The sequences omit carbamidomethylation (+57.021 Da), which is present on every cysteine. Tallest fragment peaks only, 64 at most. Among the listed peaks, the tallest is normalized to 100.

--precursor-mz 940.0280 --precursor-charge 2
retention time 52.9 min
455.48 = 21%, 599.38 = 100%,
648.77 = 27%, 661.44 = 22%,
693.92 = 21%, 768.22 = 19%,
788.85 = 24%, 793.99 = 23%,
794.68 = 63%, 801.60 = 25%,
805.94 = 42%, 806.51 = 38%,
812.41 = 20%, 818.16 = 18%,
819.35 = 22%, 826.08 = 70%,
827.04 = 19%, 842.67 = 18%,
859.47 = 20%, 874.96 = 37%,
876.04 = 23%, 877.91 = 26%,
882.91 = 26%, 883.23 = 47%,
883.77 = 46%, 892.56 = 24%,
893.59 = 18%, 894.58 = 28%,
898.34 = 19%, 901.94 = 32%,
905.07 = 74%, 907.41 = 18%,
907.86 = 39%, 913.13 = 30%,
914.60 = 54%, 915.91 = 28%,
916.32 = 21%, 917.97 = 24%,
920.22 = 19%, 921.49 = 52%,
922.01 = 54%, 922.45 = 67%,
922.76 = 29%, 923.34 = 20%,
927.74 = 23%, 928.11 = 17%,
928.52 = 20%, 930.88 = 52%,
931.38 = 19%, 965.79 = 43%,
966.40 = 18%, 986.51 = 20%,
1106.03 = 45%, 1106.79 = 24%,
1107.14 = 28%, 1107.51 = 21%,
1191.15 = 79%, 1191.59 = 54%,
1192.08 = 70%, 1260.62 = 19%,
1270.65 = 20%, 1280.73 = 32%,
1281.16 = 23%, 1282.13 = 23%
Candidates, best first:
- IQVIPLHLPPGDPTPER 0.90
Chemical formula: C86H139N23O24; Precursor error: +2.7 ppm; Matched intensity: 17%; Cleavages seen: 4 of 16
Ion assignments: 599.38 [y5], 801.60 [b7], 883.77 [y16(2+)], 914.60 [b8], 930.88 [p-18(2+)], 965.79 [y9], 1280.73 [b12]

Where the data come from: The sample was sourced from Arabidopsis thaliana. The peptides come from proteins digested with trypsin. Which instrument and fragmentation? Orbitrap Fusion and CID. Fragment tolerance: 0.5 m/z.